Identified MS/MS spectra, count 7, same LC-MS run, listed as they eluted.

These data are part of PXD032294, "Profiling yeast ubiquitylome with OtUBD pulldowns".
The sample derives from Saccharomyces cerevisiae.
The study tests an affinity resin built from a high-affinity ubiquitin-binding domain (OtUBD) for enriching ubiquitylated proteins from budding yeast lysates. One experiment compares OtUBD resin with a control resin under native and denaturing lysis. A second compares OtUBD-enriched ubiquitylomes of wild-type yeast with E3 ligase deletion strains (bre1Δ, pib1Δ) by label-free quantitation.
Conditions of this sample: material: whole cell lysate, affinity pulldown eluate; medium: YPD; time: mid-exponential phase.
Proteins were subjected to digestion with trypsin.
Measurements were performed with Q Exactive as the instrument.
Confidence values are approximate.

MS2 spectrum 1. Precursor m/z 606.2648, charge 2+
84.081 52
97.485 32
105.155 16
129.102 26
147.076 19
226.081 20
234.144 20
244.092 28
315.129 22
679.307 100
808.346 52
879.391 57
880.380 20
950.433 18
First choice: SSSAAEGGAMESK (prob. 90%)
Mass error: +1.2 ppm; Protein: Protein kinase C-like 1 (PKC1, P24583); Order not shown by the fragments: G7-E11, S12-K13
Peaks accounted for: 84.081 K-NH3 immonium | 129.102 y1-H2O+ | 147.076 a2+ | 234.144 y2+ | 244.092 b3-H2O+ | 315.129 b4-H2O+ | 679.307 y7+ | 808.346 y8+ | 879.391 y9+ | 950.433 y10+

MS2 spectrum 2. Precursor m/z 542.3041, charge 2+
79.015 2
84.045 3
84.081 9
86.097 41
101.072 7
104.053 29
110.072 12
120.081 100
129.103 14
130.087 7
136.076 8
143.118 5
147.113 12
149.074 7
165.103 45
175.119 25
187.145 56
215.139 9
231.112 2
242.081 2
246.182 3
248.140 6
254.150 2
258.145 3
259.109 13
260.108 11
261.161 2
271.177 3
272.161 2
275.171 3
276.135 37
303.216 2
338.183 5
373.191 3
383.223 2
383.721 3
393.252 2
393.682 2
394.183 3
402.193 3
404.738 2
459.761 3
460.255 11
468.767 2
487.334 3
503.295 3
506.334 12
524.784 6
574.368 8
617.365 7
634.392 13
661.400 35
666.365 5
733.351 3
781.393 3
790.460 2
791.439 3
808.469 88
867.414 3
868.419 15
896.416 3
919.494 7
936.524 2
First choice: FQFSSALKR (prob. 90%)
Mass error: +5.9 ppm; Protein: Endoplasmic reticulum transmembrane helix translocase (SPF1, P39986); Order not shown by the fragments: A6-L7
Peaks accounted for: 84.045 Q-NH3 immonium | 84.081 K-NH3 immonium | 86.097 L/I immonium | 101.072 Q immonium | 120.081 F immonium | 175.119 y1+ | 248.140 a2+ | 254.150 SAL-H2O internal | 259.109 b2-NH3+ | 272.161 SAL internal | 276.135 b2+ | 303.216 y2+ | 404.738 y7++ | 459.761 y8-H2O++ | 460.255 y8-NH3++ | 468.767 y8++ | 487.334 y4+ | 574.368 y5+ | 661.400 y6+ | 781.393 b7+ | 790.460 y7-H2O+ | 791.439 y7-NH3+ | 808.469 y7+ | 919.494 y8-NH3+ | 936.524 y8+

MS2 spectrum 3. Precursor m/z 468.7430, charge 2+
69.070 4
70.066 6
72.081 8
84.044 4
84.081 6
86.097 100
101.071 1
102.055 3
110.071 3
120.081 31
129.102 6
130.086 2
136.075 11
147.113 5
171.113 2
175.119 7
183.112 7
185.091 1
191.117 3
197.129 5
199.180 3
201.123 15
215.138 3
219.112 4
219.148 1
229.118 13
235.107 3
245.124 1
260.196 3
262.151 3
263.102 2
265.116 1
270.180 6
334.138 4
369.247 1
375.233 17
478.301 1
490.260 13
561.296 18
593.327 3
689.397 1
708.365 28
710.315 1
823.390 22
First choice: IDFADLSR (prob. 99%)
Mass error: +0.2 ppm; Protein: Bud site selection protein 3 (BUD3, P25558); Order not shown by the fragments: none
Peaks accounted for: 86.097 L/I immonium | 120.081 F immonium | 175.119 y1+ | 191.117 FA-CO internal | 201.123 a2+ | 219.112 FA internal | 229.118 b2+ | 235.107 DF-CO internal | 245.124 y2-NH3+ | 262.151 y2+ | 263.102 DF internal | 334.138 DFA internal | 375.233 y3+ | 490.260 y4+ | 561.296 y5+ | 708.365 y6+ | 823.390 y7+

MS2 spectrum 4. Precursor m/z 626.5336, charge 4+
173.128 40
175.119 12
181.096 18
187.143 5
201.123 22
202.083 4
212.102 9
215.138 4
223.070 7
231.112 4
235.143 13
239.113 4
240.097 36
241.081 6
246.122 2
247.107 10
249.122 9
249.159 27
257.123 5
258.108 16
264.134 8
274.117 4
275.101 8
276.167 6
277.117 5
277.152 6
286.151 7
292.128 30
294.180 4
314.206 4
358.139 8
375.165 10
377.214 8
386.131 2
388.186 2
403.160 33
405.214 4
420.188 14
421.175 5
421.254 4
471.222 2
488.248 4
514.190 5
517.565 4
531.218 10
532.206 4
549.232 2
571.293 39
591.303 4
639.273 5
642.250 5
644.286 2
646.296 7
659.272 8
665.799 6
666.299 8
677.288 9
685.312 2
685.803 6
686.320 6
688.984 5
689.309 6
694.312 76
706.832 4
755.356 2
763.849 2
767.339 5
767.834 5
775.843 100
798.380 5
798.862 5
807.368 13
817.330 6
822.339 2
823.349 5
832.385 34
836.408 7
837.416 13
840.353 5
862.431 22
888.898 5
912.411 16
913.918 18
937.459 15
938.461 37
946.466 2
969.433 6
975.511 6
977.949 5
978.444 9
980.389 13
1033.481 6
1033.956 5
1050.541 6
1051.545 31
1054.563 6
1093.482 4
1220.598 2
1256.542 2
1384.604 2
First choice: EQYQQYIYGC(+45.99)IRPEDGHTTR (prob. 99%)
Mass error: -0.1 ppm; Protein: DNA-directed RNA polymerase I subunit RPA190 (RPA190, P10964); Order not shown by the fragments: E1-Q2, I11-R12, P13-E14, G16-H17
Peaks accounted for: 175.119 y1+ | 239.113 HT internal | 240.097 b2-H2O+ | 241.081 b2-NH3+ | 249.159 YI-CO internal | 257.123 QQ internal | 258.108 b2+ | 264.134 QY-CO internal | 276.167 y2+ | 277.152 YI internal | 286.151 y5++ | 292.128 QY internal | 377.214 y3+ | 403.160 b3-H2O+ | 405.214 QYI internal | 420.188 QYQ internal | 421.175 b3+ | 517.565 y13+++ | 531.218 b4-H2O+ | 532.206 b4-NH3+ | 549.232 b4+ | 571.293 y5+ | 591.303 y10++ | 659.272 b5-H2O+ | 665.799 y11++ | 666.299 y11++ iso1 | 677.288 b5+ | 685.312 y12-H2O++ | 685.803 y12-NH3++ | 686.320 y6+ | 694.312 y12++ | 775.843 y13++ | 822.339 b6-H2O+ | 832.385 y14++ | 840.353 b6+ | 912.411 y8+ | 913.918 y15++ | 969.433 y16-NH3++ | 977.949 y16++ | 978.444 y16++ iso1

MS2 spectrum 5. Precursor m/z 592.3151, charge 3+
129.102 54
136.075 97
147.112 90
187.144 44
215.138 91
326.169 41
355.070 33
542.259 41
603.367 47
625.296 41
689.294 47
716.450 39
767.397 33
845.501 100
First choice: KSYYM(+15.99)LQEILETIK (prob. 90%)
Mass error: +0.7 ppm; Protein: IML2-like protein YKR018C (YKR018C, P36114); Order not shown by the fragments: K1-Y4, L6-Q7, L10-I13
Peaks accounted for: 129.102 y1-H2O+ | 136.075 Y immonium | 147.112 y1+ | 187.144 TI-CO internal | 215.138 TI internal | 542.259 b4+ | 603.367 y5+ | 625.296 b5-CH4SO+ | 689.294 b5+ | 716.450 y6+ | 845.501 y7+

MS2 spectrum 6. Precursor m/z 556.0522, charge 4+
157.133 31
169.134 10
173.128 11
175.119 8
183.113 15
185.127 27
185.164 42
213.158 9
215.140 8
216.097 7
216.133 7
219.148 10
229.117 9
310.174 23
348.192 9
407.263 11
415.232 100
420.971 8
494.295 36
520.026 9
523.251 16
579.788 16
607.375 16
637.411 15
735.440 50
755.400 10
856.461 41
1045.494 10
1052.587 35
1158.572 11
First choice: SKSYEHAIELISQGALSFLK (prob. 90%)
Mass error: +0.3 ppm; Protein: Golgi to ER traffic protein 4 (GET4, Q12125); Order not shown by the fragments: S1-K2, S3-E9, I11-Q13, G14-A15, F18-K20
Peaks accounted for: 216.133 b2+ | 348.192 LSF internal | 407.263 y3+ | 494.295 y4+ | 523.251 b9++ | 579.788 b10++ | 607.375 y5+ | 735.440 y7+ | 1045.494 b9+ | 1158.572 b10+

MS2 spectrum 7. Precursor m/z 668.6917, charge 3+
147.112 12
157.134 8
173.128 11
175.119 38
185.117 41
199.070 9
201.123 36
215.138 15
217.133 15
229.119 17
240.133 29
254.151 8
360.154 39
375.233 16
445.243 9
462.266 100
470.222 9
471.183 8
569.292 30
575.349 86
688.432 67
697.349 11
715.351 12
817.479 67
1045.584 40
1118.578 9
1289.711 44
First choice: GTVETVQPFDIELLSSLR (prob. 90%)
Mass error: -2.1 ppm; Protein: Protein CFT1 (CFT1, Q06632); Order not shown by the fragments: G1-Q7, P8-F9, D10-I11, S16-L17
Peaks accounted for: 173.128 TV-CO internal | 175.119 y1+ | 201.123 TV internal | 229.119 VE internal | 240.133 b3-H2O+ | 360.154 PFD internal | 375.233 y3+ | 445.243 y4-NH3+ | 462.266 y4+ | 470.222 b5-H2O+ | 569.292 b6-H2O+ | 575.349 y5+ | 688.432 y6+ | 697.349 b7-H2O+ | 715.351 b7+ | 817.479 y7+ | 1045.584 y9+ | 1289.711 y11+